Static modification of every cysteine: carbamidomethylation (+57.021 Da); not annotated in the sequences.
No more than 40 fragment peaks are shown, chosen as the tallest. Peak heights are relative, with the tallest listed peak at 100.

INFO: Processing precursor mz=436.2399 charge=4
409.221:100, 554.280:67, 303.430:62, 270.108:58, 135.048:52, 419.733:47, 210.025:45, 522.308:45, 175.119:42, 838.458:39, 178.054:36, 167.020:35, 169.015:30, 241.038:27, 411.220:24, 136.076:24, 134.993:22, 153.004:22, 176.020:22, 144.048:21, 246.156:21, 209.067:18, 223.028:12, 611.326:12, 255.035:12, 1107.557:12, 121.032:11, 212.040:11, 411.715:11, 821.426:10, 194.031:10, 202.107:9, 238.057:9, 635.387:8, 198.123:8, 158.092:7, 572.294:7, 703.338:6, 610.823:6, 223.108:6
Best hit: KNRPDLNPGDLLYAR, firm, 99%
Modified residues: none
Molecular formula: C76H124N24O23
Precursor error: +1.9 ppm
Explained intensity: 51%
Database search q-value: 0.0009
Observed mass: 1740.930 Da
Residues whose order the peaks leave open: K1-D5, L6-N7, P8-D10
Peak assignments: y1 = 175.119 | y2 = 246.156 | y3 = 409.221 | y4 = 522.308 | y5 = 635.387 | b5 = 611.326 | b7 = 838.458 | b7 2+ = 419.733 | b10 = 1107.557 | b10 2+ = 554.280 | b11 2+ = 610.823 | y1-NH3 = 158.092 | b7-NH3 = 821.426 | b7-NH3 2+ = 411.220 | PGD internal = 270.108 | imm. Y = 136.076

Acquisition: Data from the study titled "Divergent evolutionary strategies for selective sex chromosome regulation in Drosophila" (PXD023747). Sample from Drosophila virilis. Conditions of this sample: treatment: FLAG-only control pull-down; extract: anti-FLAG affinity purification, on-bead tryptic digest. Proteolytic enzyme: trypsin. Acquisition details: instrument Q Exactive HF, fragmentation HCD.